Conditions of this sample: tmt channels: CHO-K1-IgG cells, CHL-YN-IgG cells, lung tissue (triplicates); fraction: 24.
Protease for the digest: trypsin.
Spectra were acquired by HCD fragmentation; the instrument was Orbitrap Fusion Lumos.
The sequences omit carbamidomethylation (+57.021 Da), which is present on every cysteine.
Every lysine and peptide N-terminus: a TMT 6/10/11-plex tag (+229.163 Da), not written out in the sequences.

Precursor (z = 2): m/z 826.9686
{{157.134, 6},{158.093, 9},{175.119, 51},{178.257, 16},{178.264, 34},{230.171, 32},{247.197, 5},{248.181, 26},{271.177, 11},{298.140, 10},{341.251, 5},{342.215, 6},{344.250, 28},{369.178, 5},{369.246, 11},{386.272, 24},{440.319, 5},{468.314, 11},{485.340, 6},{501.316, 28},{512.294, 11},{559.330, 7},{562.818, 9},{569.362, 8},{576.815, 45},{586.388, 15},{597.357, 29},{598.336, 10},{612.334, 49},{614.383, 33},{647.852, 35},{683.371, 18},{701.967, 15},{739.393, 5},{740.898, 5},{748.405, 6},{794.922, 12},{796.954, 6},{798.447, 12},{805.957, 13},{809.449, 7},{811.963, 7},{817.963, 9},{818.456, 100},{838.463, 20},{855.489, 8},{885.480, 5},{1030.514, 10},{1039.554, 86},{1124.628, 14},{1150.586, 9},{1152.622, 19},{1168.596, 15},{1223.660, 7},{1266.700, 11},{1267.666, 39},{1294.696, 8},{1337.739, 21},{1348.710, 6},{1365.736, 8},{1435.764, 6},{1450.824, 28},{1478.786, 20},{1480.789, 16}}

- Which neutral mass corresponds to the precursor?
  In daltons, 1651.923, from (m/z − 1.00728) × 2.

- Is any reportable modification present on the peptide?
  Modifications to report: none.

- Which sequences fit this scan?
  RVEPGSPAEAAALR
Chance of being right: 99%

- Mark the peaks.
  175.12,y1
501.32,y5
798.45,y8
885.48,y9
1039.55,y11
1168.60,y12
1267.67,y13
386.27,b1
485.34,b2
614.38,b3
855.49,b6
512.29,b8++
1152.62,b9
576.82,b9++
1223.66,b10
612.33,b10++
1294.70,b11
647.85,b11++
1365.74,b12
683.37,b12++
158.09,y1-NH3
271.18,y2-NH3
342.22,y3-NH3
1150.59,y12-H2O
468.31,b2-NH3
597.36,b3-NH3
838.46,b6-NH3
1348.71,b12-NH3
586.39,a3
1124.63,a9
1266.70,a11
1337.74,a12
817.96,prec-H2O++
818.46,prec-NH3++
298.14,PAE internal
369.18,PAEA internal
230.17,whole tag

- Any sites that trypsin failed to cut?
  Yes; the enzyme missed 1, after R1.